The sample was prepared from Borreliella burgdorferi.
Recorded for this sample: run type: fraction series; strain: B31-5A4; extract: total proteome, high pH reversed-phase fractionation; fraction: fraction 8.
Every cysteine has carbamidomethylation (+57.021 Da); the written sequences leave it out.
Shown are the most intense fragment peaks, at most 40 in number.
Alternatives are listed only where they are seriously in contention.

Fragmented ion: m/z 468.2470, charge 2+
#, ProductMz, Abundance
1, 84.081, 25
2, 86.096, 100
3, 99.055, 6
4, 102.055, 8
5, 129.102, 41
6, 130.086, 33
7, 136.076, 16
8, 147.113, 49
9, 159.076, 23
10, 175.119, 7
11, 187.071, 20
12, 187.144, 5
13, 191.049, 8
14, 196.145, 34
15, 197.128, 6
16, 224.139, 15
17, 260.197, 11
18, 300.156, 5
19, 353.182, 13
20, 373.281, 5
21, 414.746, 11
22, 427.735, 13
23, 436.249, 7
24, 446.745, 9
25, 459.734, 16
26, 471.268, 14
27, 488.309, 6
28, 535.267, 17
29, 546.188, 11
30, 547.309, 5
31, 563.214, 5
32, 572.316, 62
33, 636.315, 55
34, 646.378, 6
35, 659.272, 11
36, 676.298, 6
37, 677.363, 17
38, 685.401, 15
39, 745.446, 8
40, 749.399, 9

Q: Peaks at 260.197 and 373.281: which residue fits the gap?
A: Taking the difference yields 113.084, in agreement with leucine or isoleucine (L/I), residue mass 113.084.

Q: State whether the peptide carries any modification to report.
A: Yes. The peptide carries the following: acetylation on the N-terminus.

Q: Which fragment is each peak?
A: 86.096: L/I immonium, 147.113: y1, 129.102: y1-H2O, 130.086: y1-NH3, 84.081: K-NH3 immonium, 159.076: a2, 187.071: b2, 459.734: prec-NH3^2, 659.272: b6-NH3, 546.188: b5-NH3, 260.197: y2, 102.055: a1, 488.309: y4, 676.298: b6, 563.214: b5, 373.281: y3

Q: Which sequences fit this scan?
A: [Acetyl]-SGFNDIIK
Probability correct: 0.99
Also possible: none in contention

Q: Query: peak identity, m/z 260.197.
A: m/z 260.197 is y2: the last 2 residues (IK), charge 1+.

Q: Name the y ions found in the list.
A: y1, y2, y3 and y4.

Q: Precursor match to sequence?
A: Using the theoretical m/z of 468.2453, one obtains an error of +3.7 ppm.

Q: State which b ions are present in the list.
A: b2, b5 and b6.